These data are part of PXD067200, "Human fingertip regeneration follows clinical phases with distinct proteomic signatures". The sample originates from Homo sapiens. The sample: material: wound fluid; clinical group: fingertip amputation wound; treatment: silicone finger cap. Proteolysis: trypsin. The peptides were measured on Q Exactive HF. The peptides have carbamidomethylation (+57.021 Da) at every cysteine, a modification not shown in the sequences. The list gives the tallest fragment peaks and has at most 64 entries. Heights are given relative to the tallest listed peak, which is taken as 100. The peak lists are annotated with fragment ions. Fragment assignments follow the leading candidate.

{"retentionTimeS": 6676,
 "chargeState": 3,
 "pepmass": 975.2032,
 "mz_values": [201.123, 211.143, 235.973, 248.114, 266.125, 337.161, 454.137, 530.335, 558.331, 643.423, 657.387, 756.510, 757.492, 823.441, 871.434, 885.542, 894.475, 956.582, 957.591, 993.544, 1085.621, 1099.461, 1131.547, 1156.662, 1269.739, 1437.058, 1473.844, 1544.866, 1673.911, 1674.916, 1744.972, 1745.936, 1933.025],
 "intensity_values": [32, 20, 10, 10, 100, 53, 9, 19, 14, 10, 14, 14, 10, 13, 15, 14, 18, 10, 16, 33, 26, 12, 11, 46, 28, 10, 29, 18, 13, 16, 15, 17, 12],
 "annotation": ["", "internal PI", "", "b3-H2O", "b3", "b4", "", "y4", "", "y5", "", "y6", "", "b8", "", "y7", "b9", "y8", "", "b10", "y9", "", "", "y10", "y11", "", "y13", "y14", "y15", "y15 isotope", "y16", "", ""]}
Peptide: GHAAPILYAVWAEAGFLAEAELLNLRK (almost certain)
Calculated monoisotopic mass: 2922.5756 Da
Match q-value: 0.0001
From protein: Transketolase (TKT, P29401)
Taxon: Homo sapiens
Stretches of unproven order: G1-A3, P5-Y8, G15-F16, N24-K27